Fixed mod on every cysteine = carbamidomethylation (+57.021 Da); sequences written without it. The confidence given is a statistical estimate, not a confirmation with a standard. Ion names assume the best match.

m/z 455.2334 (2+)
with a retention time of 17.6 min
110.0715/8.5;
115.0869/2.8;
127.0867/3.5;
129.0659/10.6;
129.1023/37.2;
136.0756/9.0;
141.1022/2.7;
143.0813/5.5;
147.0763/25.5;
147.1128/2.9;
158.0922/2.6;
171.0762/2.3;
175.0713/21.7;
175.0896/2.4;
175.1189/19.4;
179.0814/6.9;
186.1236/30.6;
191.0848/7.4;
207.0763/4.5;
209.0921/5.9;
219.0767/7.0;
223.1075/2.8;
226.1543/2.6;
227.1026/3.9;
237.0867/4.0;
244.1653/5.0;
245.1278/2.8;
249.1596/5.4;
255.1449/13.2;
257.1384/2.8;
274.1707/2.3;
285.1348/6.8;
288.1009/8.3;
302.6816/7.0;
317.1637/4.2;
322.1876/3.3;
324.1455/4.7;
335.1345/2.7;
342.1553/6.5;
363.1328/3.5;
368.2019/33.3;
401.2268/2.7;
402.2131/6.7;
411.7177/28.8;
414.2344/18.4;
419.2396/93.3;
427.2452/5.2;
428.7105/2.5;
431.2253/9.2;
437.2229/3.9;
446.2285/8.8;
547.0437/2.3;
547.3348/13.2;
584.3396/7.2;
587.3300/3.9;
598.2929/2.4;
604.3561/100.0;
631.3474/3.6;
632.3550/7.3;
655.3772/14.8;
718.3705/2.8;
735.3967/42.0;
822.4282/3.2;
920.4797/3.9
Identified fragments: y1 175.1189, y2 322.1876, y3 419.2396, y4 547.3348, y4^2+ 274.1707, y5 604.3561, y5^2+ 302.6816, y6 735.3967, y6^2+ 368.2019, y7 822.4282, y7^2+ 411.7177, b2 175.0713, b4 363.1328, y1-NH3 158.0922, y3-H2O 401.2268, y3-NH3 402.2131, y5-NH3 587.3300, y6-NH3 718.3705, b3-H2O 288.1009, a2 147.0763, prec-H2O^2+ 446.2285, GK internal 186.1236, KP internal 226.1543, PF internal 245.1278, MGK internal 317.1637
Best candidate: SSMGKPFR, probability 99%
Mods: none; Chemical formula: C39H64N12O11S; Mass error: -1.7 ppm; Backbone bonds with an ion: 7 of 7; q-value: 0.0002; From protein: Ribosomal protein (A0A0F7SE76); Residues: 210-217; Species: Phaffia rhodozyma; Measured neutral mass: 908.452 Da; Residues whose order the peaks leave open: none

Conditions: The sample originates from Phaffia rhodozyma. The sample: strain: CBS 6938; genotype: wild type; material: cells; time: 12 h culture; extract: K-ε-GG ubiquitin remnant peptide enrichment. Cleaved with trypsin. The measurements used Q Exactive HF-X as the mass spectrometer and HCD for fragmentation.